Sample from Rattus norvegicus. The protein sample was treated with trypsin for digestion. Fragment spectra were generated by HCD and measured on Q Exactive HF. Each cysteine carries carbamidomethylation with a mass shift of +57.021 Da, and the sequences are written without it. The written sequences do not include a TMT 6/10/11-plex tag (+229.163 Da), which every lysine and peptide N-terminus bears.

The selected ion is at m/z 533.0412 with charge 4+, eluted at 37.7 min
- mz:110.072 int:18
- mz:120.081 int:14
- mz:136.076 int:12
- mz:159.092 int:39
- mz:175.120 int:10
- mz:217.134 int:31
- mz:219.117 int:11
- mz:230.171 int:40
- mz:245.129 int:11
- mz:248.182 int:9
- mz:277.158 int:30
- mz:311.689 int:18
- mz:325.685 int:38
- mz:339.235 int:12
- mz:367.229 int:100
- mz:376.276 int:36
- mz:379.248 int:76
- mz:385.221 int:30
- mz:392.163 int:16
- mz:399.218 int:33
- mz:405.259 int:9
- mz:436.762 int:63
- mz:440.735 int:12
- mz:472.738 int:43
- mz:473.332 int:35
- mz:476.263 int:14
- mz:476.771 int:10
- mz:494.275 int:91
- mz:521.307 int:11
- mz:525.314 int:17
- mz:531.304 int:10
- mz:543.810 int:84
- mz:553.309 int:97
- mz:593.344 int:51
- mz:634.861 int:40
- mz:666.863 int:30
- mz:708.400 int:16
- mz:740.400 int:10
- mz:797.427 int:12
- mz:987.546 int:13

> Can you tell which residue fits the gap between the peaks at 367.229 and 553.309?
Delta = 186.080; match: tryptophan (W) (residue mass 186.079).

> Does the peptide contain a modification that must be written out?
Yes, oxidation on M5 and deamidation on N8.

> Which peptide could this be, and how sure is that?
HWPFM[Oxidation]VVN[Deamidated]DAGRPK (high)

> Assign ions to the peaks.
110.072 imm(H), 120.081 imm(F), 159.092 imm(W), 217.134 int(PF-CO), 230.171 tag ion, 245.129 int(PF), 277.158 b2++, 325.685 b3++, 339.235 a1+, 367.229 b1+, 376.276 y1+, 379.248 y5++, 392.163 int(PFM[Oxidation]), 399.218 b4++, 436.762 y6++, 472.738 b5++, 473.332 y2+, 494.275 y7++, 525.314 a2+, 543.810 y8++, 553.309 b2+, 593.344 y9++, 634.861 y10-CH4SO++, 666.863 y10++, 708.400 y11-CH4SO++, 740.400 y11++, 797.427 b4+, 987.546 y7+